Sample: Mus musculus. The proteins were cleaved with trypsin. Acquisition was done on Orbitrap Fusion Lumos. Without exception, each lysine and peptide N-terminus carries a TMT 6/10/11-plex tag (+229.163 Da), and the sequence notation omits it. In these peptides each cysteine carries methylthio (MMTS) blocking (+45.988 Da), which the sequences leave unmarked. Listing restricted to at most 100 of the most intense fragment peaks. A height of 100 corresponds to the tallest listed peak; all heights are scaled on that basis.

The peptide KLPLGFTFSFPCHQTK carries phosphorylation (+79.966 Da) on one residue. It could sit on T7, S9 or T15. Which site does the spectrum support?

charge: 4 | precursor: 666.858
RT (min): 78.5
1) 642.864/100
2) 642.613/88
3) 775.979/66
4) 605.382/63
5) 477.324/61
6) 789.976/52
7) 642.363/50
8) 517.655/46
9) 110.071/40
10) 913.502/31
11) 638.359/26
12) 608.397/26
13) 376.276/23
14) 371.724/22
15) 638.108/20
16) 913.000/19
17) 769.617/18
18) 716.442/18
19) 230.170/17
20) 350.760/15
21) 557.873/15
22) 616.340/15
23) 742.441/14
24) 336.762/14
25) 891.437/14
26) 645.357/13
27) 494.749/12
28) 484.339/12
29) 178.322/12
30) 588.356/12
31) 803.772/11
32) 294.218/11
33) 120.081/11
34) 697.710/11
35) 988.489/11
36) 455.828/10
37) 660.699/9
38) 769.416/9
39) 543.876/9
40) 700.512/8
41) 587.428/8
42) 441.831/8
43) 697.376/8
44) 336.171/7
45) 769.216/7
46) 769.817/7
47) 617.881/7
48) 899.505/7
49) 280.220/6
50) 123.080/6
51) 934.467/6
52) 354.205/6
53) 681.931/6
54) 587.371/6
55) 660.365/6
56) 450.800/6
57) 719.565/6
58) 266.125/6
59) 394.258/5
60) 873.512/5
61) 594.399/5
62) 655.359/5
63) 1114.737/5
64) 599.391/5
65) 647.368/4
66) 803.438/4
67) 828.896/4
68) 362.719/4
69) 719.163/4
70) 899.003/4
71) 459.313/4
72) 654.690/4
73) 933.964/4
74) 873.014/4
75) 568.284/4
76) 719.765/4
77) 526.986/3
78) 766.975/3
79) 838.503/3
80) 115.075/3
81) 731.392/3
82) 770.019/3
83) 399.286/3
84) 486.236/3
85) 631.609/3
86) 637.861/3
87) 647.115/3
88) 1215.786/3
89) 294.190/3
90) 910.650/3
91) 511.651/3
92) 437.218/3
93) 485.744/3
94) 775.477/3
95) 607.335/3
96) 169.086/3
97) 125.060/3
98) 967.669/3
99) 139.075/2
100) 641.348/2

The modification lies on S9, hence KLPLGFTFS[+79.9663]FPCHQTK. The ions b7^2 at 608.397, b8^2 at 681.931 and b7 at 1215.786 fit S9 and not T7. Agreement with y4^2 at 371.724, y2 at 477.324 and y3 at 605.382 is found for S9 but not for T15.

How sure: high
Identified fragments:
| m/z | ion |
|---|---|
| 110.071 | immonium H |
| 120.081 | immonium F |
| 230.170 | intact tag |
| 266.125 | internal-HQ |
| 294.190 | y3-18^2 |
| 294.218 | b1^2 |
| 350.760 | b2^2 |
| 362.719 | y4-18^2 |
| 371.724 | y4^2 |
| 376.276 | y1 |
| 399.286 | b3^2 |
| 437.218 | y5-18^2 |
| 455.828 | b4^2 |
| 459.313 | y2-18 |
| 477.324 | y2 |
| 484.339 | b5^2 |
| 485.744 | y6-18^2 |
| 486.236 | y6-17^2 |
| 494.749 | y6^2 |
| 557.873 | b6^2 |
| 568.284 | y7^2 |
| 587.371 | y3-18 |
| 587.428 | b1 |
| 588.356 | y3-17 |
| 599.391 | b7-18^2 |
| 605.382 | y3 |
| 608.397 | b7^2 |
| 642.363 | p-98^4 |
| 642.613 | p-98^4 iso1 |
| 642.864 | p-98^4 iso2 |
| 681.931 | b8^2 |
| 700.512 | b2 |
| 716.442 | b9-98^2 |
| 742.441 | y4 |
| 789.976 | b10-98^2 |
| 828.896 | y12-98^2 |
| 838.503 | b11-98^2 |
| 891.437 | y5 |
| 910.650 | b4 |
| 913.000 | b12-98^2 |
| 913.502 | b12-98^2 iso1 |
| 933.964 | y14-98^2 |
| 934.467 | y14-98^2 iso1 |
| 967.669 | b5 |
| 988.489 | y6 |
| 1114.737 | b6 |
| 1215.786 | b7 |